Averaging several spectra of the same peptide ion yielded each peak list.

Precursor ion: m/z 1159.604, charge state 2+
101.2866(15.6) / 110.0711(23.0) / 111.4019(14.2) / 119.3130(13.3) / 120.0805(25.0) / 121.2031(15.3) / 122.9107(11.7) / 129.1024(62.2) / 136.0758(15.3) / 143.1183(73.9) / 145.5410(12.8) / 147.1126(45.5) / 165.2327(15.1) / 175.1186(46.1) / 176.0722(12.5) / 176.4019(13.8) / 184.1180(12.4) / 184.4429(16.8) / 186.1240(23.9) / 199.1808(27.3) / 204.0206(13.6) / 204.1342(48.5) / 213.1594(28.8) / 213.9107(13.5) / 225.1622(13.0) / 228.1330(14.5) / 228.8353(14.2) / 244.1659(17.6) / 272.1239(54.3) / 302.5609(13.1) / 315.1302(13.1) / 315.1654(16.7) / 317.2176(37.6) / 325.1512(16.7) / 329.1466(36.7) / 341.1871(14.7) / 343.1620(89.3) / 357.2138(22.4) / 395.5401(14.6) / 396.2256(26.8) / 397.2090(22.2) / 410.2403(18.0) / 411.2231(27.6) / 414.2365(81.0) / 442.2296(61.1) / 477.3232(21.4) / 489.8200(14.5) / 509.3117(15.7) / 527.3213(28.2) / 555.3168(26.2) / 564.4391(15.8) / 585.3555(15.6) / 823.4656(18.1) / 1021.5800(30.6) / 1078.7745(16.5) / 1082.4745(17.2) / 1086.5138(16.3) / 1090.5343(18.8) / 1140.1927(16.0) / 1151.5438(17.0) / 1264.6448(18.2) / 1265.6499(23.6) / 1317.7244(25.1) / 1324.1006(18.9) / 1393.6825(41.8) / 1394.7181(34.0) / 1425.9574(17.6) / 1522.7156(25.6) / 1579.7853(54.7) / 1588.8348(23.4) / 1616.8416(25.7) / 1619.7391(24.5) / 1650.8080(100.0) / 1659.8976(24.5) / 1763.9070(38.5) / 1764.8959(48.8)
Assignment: GIGDVLIAWENEALLAANELGK + a sodium ion in place of a proton (+21.982 Da) (site open), probability 99%
Protein match: Sulfate-binding protein (sbp, P0AG78)
Position in protein: 203-224
Organism: Escherichia coli
Ions assigned: 147.11: y1+ | 204.13: y2+ | 317.22: y3+ | 1021.58: y10+ | 1264.64: y12+ | 1393.68: y13+ | 1579.79: y14+ | 1650.81: y15+ | 1763.91: y16+ | 228.13: b3+ | 343.16: b4+ | 442.23: b5+ | 555.32: b6+ | 129.10: y1-H2O+ | 186.12: y2-H2O+ | 325.15: b4-H2O+ | 1151.54: b11-NH3+ | 143.12: a2+ | 315.17: a4+ | 414.24: a5+ | 527.32: a6+ | 272.12: int(GDV) | 315.13: int(NEA) | 1265.65: y12+ 13C | 1764.90: y16+ 13C

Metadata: Material from Escherichia coli was analysed. These are HCD spectra.